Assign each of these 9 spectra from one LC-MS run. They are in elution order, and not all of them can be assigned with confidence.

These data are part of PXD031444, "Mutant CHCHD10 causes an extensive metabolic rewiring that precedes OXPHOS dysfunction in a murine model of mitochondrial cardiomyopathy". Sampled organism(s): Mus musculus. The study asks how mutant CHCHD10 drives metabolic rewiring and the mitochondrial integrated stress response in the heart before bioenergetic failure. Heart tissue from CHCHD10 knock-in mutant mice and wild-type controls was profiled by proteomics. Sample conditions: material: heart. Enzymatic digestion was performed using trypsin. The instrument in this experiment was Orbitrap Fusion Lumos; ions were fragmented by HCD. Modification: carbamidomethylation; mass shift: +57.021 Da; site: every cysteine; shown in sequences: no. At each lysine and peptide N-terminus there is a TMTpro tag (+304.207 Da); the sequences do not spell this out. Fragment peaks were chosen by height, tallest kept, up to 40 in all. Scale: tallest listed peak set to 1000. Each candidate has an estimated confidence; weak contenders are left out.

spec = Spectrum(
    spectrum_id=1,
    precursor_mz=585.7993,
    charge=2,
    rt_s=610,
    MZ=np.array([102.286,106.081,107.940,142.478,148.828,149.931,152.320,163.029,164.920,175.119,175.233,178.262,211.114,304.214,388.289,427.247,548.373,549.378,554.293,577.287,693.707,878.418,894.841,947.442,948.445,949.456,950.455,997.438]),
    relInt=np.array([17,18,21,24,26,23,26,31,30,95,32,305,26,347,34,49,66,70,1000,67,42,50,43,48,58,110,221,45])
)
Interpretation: none found
Neutral mass: 1169.584 Da

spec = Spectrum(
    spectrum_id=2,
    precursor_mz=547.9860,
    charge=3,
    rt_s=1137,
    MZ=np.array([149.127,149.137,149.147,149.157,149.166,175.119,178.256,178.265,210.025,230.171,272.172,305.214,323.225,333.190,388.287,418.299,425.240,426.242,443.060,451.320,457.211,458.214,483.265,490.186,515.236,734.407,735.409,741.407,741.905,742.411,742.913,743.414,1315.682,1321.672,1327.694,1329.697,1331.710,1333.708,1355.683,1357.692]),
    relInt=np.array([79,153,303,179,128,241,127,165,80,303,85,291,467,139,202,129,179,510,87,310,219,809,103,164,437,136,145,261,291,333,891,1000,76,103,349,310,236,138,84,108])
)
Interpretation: LESNKEGTR
ID confidence: very weak, 30%
Next best: another sequence or form, moderate, 70%
Neutral mass: 1640.936 Da
Marked peaks: 175.119 y1 +R, 333.190 y3 +GT, 418.299 b1 +L, 734.407 b8++, 305.214 tag ion

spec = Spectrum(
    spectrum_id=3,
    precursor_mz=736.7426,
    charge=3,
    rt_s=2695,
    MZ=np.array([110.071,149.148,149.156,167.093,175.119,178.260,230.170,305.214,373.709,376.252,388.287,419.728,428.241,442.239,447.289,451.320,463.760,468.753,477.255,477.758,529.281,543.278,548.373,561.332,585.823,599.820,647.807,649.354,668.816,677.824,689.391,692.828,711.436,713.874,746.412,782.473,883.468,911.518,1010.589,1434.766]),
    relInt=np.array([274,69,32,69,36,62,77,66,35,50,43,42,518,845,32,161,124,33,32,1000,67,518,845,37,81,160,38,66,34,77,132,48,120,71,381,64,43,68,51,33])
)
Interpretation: unknown
Neutral mass: 2207.206 Da

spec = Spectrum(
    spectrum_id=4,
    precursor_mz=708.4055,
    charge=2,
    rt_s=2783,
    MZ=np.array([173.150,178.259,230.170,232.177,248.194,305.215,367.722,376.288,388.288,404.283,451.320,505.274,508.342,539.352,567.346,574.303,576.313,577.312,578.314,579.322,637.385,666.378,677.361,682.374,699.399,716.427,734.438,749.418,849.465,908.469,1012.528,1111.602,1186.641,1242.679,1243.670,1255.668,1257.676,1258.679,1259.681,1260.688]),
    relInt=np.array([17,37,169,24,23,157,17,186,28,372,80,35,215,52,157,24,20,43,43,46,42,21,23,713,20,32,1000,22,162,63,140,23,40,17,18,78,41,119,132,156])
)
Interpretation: VLDM[Oxidation]EGK
ID confidence: weak, 60%
Next best: another sequence or form, weak, 40%
Neutral mass: 1414.796 Da
Marked peaks: 451.320 y1 +K, 508.342 y2 +G, 637.385 y3 +E, 1012.528 y6 +LDM[Oxidation], 404.283 b1 +V, 908.469 b5, 376.288 a1, 699.399 parent-H2O++, 305.215 tag ion

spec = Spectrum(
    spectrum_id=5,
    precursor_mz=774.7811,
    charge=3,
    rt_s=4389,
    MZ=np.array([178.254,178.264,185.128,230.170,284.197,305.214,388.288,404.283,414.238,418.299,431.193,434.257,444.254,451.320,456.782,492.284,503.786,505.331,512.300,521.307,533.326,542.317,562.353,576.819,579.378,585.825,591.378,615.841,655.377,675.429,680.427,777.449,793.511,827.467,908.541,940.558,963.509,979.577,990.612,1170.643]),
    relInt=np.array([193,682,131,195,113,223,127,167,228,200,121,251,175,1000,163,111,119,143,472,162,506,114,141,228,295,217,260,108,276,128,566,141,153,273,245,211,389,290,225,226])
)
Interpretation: none found
Neutral mass: 2321.321 Da

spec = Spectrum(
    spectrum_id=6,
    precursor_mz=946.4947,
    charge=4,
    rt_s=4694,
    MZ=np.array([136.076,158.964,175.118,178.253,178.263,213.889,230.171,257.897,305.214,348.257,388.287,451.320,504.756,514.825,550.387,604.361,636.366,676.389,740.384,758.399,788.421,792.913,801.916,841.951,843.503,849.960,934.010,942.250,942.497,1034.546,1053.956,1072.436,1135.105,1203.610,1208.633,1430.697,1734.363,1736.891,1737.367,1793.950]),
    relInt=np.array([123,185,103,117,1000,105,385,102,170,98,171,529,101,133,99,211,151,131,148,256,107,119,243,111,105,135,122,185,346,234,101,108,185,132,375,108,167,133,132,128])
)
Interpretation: KYQNEEDSLGGSLATVCDINREMLK
ID confidence: strong, 90%
Next best: none found
PTMs: only the fixed ones | Calculated monoisotopic mass: 3781.9800 Da | Precursor mass error: -8.0 ppm | Explained intensity: 40% | Neutral mass: 3781.950 Da | Residues the ladder does not order: K1-Q3, N4-E5, E6-D7, G10-S12, L13-A14, T15-D18, I19-L24
Marked peaks: 451.320 y1 +K, 604.361 y7++, 841.951 y11++, 934.010 y13++ +LA, 1034.546 y16++ +GGS, 514.825 b3++ +KYQ, 636.366 b5++ +NE, 758.399 b7++ +ED, 801.916 b8++ +S, 1736.891 y12-NH3, 792.913 b8-H2O++, 942.250 parent-NH3++++, 136.076 immonium Y, 305.214 tag ion, 942.497 parent-NH3++++ isotope

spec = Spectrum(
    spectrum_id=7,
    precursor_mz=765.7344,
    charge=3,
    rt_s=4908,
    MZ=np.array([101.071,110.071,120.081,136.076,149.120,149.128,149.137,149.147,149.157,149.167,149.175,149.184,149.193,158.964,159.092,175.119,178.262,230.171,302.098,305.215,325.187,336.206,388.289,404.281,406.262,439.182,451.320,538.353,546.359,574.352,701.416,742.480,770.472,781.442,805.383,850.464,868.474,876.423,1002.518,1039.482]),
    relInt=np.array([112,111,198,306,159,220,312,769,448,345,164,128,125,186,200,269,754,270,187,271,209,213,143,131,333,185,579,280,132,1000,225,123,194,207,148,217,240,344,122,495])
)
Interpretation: TPAPVQMNLYATWEVDR
ID confidence: strong, 90%
Next best: none found
PTMs: only the fixed ones | Calculated monoisotopic mass: 2294.1690 Da | Precursor mass error: +5.4 ppm | Explained intensity: 37% | Neutral mass: 2294.181 Da | Residues the ladder does not order: P2-A3, P4-V5, Q6-L9, T12-D16
Marked peaks: 175.119 y1 +R, 805.383 y6, 876.423 y7 +A, 1039.482 y8 +Y, 406.262 b1 +T, 574.352 b3 +PA, 770.472 b5 +PV, 546.359 a3, 742.480 a5, 325.187 PVQ internal, 101.071 immonium Q, 136.076 immonium Y, 159.092 immonium W, 305.215 tag ion

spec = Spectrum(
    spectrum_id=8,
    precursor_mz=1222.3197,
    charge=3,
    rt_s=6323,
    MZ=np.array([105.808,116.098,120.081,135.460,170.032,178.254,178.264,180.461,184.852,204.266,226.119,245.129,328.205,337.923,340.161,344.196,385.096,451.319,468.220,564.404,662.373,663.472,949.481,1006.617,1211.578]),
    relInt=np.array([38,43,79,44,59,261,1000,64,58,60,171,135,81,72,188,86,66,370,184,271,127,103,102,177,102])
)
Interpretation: no confident match
Neutral mass: 3663.937 Da

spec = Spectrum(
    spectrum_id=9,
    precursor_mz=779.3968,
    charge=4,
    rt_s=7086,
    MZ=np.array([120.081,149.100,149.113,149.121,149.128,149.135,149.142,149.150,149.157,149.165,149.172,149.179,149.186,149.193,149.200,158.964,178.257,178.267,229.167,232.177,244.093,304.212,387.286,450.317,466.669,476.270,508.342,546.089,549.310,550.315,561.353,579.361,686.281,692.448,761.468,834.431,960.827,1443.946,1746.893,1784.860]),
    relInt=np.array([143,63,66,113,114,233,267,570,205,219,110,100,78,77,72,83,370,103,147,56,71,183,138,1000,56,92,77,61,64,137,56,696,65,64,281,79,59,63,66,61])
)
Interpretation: no confident match
Neutral mass: 3113.558 Da